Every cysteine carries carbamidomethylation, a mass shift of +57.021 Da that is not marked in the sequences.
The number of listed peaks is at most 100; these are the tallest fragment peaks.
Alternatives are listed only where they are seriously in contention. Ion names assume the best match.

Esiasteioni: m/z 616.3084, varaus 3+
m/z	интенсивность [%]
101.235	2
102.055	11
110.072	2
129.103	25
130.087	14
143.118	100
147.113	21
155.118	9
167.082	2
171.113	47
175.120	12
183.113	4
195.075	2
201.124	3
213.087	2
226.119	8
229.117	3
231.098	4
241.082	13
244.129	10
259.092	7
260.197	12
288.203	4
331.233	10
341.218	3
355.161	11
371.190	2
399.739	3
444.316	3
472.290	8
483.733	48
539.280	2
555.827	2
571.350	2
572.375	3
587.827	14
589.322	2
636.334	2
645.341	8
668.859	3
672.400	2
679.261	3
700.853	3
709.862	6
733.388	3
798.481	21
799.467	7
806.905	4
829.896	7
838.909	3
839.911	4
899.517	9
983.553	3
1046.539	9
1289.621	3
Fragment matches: 102.055 [imm. E] | 129.103 [y1-H2O+] | 130.087 [y1-NH3+] | 143.118 [a2+] | 147.113 [y1+] | 171.113 [b2+] | 201.124 [int VE-CO] | 229.117 [int VE] | 231.098 [int EE-CO] | 241.082 [int EE-H2O] | 244.129 [int DK] | 259.092 [int EE] | 260.197 [y2+] | 331.233 [y3+] | 355.161 [int PEQ] | 371.190 [int EQL] | 399.739 [y7++] | 444.316 [y4+] | 539.280 [int PEQLA] | 555.827 [y10-CH4SO++] | 572.375 [y5+] | 587.827 [y10++] | 636.334 [y11-H2O++] | 645.341 [y11++] | 700.853 [y12-H2O++] | 709.862 [y12++] | 806.905 [y14-CH4SO++] | 829.896 [y14-H2O++] | 838.909 [y14++] | 899.517 [y8+]
Potential peptides:
1. AVEEEDKM[Oxidation]TPEQLAIK, 0.99
Mods: oxidation on M8; Error: +0.2 ppm; Bond coverage: 11 of 15; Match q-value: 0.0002; Precursor neutral mass: 1845.903 Da

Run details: organism=Homo sapiens. Sample details: strain: HCT116; material: cells; genotype: PSMD6-EGFP-3xFLAG knock-in (homozygous); treatment: formaldehyde cross-linking 0.2%; extract: anti-FLAG pull-down, FLAG peptide elution. The sample was digested using trypsin. Run on Q Exactive, fragmented with HCD.